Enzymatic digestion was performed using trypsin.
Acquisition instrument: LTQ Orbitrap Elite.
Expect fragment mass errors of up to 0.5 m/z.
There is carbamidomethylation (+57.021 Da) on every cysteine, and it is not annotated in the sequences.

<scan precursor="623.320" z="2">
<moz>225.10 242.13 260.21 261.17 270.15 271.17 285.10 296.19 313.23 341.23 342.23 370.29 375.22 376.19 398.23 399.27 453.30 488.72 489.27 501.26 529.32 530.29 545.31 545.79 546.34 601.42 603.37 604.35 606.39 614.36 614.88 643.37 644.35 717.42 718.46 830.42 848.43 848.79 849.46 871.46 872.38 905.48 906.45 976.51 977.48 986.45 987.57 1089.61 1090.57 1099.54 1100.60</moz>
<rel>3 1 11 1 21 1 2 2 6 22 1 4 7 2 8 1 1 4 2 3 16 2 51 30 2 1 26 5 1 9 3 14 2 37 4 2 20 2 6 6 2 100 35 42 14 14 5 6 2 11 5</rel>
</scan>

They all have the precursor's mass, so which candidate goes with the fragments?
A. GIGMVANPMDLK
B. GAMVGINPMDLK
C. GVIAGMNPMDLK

C = GVIAGMNPMDLK.

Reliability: almost certain
Assignments:
* 905.48 = y8
* 545.31 = y10++
* 976.51 = y9
* 717.42 = y6
* 906.45 = y8 iso1
* 603.37 = y5
* 341.23 = b4
* 270.15 = b3
* 848.43 = y7
* 529.32 = b6
* 977.48 = y9 iso1
* 986.45 = b10
* 643.37 = b7
* 1099.54 = b11
* 260.21 = y2
* 614.36 = precursor-H2O++
* 398.23 = b5
* 375.22 = y3
* 313.23 = a4
* 871.46 = b9
* 1089.61 = y10
* 604.35 = y5 iso1
* 1100.60 = b11 iso1
* 987.57 = b10 iso1
* 370.29 = a5
* 718.46 = y6 iso1
* 488.72 = y9++
* 501.26 = a6
* 489.27 = y4-NH3
* 872.38 = b9 iso1
* 644.35 = b7 iso1
* 530.29 = b6 iso1
* 830.42 = y7-H2O
* 1090.57 = y10 iso1
* 376.19 = y3 iso1
* 399.27 = b5 iso1